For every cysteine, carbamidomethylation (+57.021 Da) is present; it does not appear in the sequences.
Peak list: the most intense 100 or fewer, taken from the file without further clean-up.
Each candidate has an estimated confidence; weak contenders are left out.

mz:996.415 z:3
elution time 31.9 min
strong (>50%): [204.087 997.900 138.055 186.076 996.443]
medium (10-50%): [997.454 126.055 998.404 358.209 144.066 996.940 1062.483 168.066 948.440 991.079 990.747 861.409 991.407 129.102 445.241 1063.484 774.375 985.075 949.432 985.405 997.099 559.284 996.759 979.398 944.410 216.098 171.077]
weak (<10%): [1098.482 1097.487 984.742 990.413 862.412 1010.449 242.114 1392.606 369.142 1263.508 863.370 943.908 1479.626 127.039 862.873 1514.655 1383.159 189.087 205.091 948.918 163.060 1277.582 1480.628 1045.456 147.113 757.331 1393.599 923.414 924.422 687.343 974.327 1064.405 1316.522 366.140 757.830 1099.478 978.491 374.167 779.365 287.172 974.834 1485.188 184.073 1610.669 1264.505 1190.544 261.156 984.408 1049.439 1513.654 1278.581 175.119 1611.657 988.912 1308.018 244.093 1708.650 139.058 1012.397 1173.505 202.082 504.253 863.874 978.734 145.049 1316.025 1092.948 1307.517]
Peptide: STANTNNTSGDAEGSTSDSQNSSSQNSPNK - high
Mods: none | Chemical formula: C111H179N39O58 | Monoisotopic mass: 2986.2256 Da | Intensity explained: 31% | Bonds covered: 17 of 29 | Protein: Exuperantia (692812, Q2F6A0) | Protein positions: 364-393 | Stretches of unproven order: S1-T2, A3-N4, T5-E13, G14-T16
Fragment ions: 147.11: y1, 261.16: y2, 358.21: y3, 445.24: y4, 559.28: y5, 687.34: y6, 774.38: y7, 861.41: y8, 948.44: y9, 1062.48: y10, 1190.54: y11, 1277.58: y12, 1392.61: y13, 1479.63: y14, 862.87: y17++, 189.09: b2, 374.17: b4, 1263.51: b13, 129.10: y1-H2O, 1045.46: y10-NH3, 1173.51: y11-NH3, 171.08: b2-H2O, 242.11: b3-H2O, 990.41: parent-H2O+++, 990.75: parent-NH3+++, 244.09: internal GDA, 862.41: y8 13C, 863.37: y17++ 13C, 863.87: y17++ 13C2, 991.08: parent-NH3+++ 13C, 991.41: parent-NH3+++ 13C2, 1063.48: y10 13C, 1264.51: b13 13C, 1278.58: y12 13C, 1393.60: y13 13C, 1480.63: y14 13C

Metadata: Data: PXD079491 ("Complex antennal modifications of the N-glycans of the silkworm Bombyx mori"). This sample is of Bombyx mori origin. Conditions of this sample: extract: HILIC glycopeptide enrichment, trypsin in-solution digest. Digestion was done with trypsin. Fragmentation was carried out by HCD, with Q Exactive HF as the instrument.